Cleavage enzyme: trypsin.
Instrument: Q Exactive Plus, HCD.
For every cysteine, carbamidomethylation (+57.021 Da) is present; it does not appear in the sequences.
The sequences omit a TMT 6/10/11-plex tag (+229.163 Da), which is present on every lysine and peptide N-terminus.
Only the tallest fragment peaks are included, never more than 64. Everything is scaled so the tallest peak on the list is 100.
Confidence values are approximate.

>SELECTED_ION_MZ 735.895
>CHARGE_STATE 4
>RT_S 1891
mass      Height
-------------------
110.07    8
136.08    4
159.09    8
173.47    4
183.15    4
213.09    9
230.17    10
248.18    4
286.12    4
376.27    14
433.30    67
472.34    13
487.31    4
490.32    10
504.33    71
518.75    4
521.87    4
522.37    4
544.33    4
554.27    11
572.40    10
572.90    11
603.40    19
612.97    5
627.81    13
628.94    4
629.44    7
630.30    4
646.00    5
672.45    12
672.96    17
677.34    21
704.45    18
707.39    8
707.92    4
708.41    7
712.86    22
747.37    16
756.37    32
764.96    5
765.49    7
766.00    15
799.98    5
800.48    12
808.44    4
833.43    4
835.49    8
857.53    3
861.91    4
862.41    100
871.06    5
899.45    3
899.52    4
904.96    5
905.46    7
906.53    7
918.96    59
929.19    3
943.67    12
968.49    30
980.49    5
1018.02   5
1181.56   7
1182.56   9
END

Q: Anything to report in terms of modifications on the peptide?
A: The answer is no.

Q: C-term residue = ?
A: K, that is, lysine.

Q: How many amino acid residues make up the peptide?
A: Residues: 25.

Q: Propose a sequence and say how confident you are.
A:
* NDGNPATHAFVASPDIVVAMTVAGK (99%)

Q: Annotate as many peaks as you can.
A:
862.41,b15²⁺
504.33,y3
433.30,y2
918.96,b16²⁺
756.37,b13²⁺
968.49,b17²⁺
712.86,b12²⁺
677.34,b11²⁺
603.40,y4
704.45,y5
747.37,b13-H2O²⁺
376.27,y1
627.81,b10²⁺
554.27,b9²⁺
230.17,cleaved tag
213.09,int(PD)
835.49,y6
110.07,Imm-H
906.53,y7
1018.02,b18²⁺
518.75,b8²⁺
544.33,y9-NH3²⁺
487.31,y3-NH3
630.30,b4

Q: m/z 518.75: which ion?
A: The peak at m/z 518.75 is the ion b8²⁺, which here means the first 8 residues (NDGNPATH), charge 2+.

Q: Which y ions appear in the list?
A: y1, y2, y3, y4, y5, y6 and y7.

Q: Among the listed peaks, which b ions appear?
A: b4, b8, b9, b10, b11, b12, b13, b15, b16, b17 and b18.

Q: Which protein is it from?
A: Aconitate hydratase, mitochondrial (CTHT_0048840, G0SB45, Chaetomium thermophilum), residues 464 to 488.